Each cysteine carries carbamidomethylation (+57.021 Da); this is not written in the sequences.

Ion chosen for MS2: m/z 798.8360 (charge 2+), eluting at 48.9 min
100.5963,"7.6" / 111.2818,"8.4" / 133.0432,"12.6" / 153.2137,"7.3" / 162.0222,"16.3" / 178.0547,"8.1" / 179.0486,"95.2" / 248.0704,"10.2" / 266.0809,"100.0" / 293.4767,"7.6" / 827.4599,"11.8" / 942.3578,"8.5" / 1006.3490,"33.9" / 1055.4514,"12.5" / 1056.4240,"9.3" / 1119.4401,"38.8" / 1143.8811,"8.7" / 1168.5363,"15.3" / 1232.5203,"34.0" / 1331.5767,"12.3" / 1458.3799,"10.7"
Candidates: {"DM[Oxidation]TQFDHDIIVSC": 0.90}
Modifications: oxidation on M2
Calculated mass: 1595.6596 Da
Precursor mass error: -1.3 ppm
Backbone bonds with an ion: 5 of 12
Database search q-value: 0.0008
Neutral mass: 1595.657 Da
Order not shown by the fragments: D1-D8
Marked peaks: 133.0432: C(cam) immonium, 179.0486: y1, 248.0704: y2-H2O, 266.0809: y2, 942.3578: b8-CH4SO, 1006.3490: b8, 1119.4401: b9, 1232.5203: b10, 1331.5767: b11

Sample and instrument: Proteins were subjected to digestion with trypsin. Fragmentation was carried out by HCD, with Q Exactive as the instrument.